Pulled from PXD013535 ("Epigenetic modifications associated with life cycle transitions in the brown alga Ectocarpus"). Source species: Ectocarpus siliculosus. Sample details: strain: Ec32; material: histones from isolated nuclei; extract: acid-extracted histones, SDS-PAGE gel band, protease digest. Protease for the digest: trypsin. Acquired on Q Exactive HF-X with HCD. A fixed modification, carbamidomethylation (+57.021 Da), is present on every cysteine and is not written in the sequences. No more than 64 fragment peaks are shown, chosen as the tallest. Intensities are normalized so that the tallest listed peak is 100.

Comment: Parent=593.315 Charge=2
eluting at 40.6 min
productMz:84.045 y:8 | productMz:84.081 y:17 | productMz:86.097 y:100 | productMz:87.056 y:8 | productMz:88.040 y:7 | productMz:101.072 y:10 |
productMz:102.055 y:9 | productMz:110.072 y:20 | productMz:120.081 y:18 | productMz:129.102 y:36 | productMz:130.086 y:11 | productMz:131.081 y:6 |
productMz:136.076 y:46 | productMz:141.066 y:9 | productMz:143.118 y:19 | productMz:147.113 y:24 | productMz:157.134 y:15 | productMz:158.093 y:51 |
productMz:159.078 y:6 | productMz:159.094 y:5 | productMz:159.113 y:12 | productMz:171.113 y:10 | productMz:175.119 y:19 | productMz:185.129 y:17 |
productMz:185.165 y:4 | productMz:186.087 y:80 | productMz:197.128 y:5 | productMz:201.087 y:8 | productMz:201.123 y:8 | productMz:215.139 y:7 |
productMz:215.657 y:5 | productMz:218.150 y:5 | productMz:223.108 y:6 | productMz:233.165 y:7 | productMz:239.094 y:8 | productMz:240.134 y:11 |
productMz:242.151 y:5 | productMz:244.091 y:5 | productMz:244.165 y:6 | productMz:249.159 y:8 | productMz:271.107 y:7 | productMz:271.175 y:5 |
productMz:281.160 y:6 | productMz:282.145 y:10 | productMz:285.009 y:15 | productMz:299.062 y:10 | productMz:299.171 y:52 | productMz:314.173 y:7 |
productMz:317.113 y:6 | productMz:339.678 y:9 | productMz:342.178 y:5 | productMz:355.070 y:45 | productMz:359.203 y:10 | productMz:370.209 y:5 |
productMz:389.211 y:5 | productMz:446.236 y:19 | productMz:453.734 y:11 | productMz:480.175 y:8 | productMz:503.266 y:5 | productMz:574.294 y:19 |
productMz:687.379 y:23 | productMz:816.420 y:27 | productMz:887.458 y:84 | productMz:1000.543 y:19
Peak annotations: y1 175.12; y3 359.20; y4 446.24; y5 574.29; y6 687.38; y7 816.42; y8 887.46; y9 1000.54; b2 186.09; b3 299.17; b4 370.21; y3-NH3 342.18; b3-H2O 281.16; b3-NH3 282.15; a1 87.06; a2 158.09; a3 271.18; AI-CO internal 157.13; AI internal 185.13; AE internal 201.09; LQ internal 242.15; IAE internal 314.17; imm(E-H2O) 84.05; imm(L/I) 86.10; imm(Q) 101.07; imm(E) 102.06; a2 iso1 159.09
Assignment: NAIAELQSPSR [0.99]
Calculated mass: 1184.6149 Da | Explained intensity: 58% | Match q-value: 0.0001 | Protein: DUF4139 domain-containing protein (Esi_0069_0073, D8LRN8) | Position in protein: 174-184